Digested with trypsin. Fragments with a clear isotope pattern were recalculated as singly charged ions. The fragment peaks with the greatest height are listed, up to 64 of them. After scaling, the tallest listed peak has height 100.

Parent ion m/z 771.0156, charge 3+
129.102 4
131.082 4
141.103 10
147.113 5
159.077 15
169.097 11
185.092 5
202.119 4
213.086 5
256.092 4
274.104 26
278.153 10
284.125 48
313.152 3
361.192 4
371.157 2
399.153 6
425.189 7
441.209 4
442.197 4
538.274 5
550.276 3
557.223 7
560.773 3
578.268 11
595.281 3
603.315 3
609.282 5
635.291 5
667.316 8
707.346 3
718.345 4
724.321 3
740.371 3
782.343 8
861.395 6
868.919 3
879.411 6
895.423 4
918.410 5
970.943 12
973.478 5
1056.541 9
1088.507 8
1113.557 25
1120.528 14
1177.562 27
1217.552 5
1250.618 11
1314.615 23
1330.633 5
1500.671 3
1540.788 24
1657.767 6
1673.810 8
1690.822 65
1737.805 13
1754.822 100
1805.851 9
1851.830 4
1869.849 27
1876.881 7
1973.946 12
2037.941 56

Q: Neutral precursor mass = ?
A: 2310.025 Da, which is the difference m/z − 1.00728 multiplied by 3.

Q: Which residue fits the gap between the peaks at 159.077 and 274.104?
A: They sit 115.027 apart, and that matches aspartate (D) (residue mass 115.027).

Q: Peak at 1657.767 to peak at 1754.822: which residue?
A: Taking the difference yields 97.055, in agreement with proline (P), residue mass 97.053.

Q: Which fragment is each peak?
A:
147.113: y1
278.153: y2
425.189: y3
538.274: y4
667.316: y5
782.343: y6
895.423: y7
560.773: y9(2+)
1177.562: y10
1314.615: y11
1657.767: y14
1754.822: y15
1869.849: y16
970.943: y17(2+)
2037.941: y18
159.077: b2
274.104: b3
371.157: b4
442.197: b5
557.223: b6
129.102: y1-18
361.192: y3-64
603.315: y5-64
718.345: y6-64
1056.541: y9-64
1113.557: y10-64
1250.618: y11-64
1690.822: y15-64
1737.805: y15-17
1805.851: y16-64
1851.830: y16-18
1876.881: y17-64
1973.946: y18-64
256.092: b3-18
131.082: a2
141.103: int PA-28
169.097: int PA
185.092: int DP-28
213.086: int DP
284.125: int DPA
313.152: int PNT
399.153: int DPAD
441.209: int PNTQ
578.268: int PNTQH
635.291: int PNTQHG

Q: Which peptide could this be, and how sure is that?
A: TGDPADPNTQHGPQIDELM[Oxidation]MK
Confidence: fairly high, 95%

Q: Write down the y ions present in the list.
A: y1, y2, y3, y4, y5, y6, y7, y9, y10, y11, y14, y15, y16, y17 and y18.

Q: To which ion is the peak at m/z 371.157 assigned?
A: m/z 371.157 represents b4, namely the first 4 residues (TGDP), charge 1+.

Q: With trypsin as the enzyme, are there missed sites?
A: Zero.

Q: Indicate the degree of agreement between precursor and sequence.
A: The theoretical m/z is 771.0158, which gives an error of -0.3 ppm.